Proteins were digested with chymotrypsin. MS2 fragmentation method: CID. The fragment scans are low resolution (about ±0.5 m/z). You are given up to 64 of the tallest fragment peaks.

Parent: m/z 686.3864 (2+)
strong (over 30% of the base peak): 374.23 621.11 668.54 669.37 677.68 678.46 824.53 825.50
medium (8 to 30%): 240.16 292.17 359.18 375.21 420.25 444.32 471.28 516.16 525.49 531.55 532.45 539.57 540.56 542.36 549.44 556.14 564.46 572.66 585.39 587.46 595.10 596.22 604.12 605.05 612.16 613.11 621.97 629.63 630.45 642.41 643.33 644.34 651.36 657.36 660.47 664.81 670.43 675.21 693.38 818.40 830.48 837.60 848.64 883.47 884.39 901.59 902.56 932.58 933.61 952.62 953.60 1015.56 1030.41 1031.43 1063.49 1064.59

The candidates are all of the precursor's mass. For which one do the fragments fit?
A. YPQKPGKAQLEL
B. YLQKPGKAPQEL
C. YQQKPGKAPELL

(C)
Count the b and y ions that match: 4 for A, 5 for B and 14 for C.

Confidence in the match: 99%
Identified fragments: 374.23: y3; 471.28: y4; 542.36: y5; 670.43: y6; 824.53: y8; 952.62: y9; 292.17: b2; 420.25: b3; 830.48: b7; 901.59: b8; 621.11: b11²⁺; 883.47: b8-H2O; 677.68: p-H2O²⁺; 375.21: y3+i; 825.50: y8+i; 884.39: b8-H2O+i; 902.56: b8+i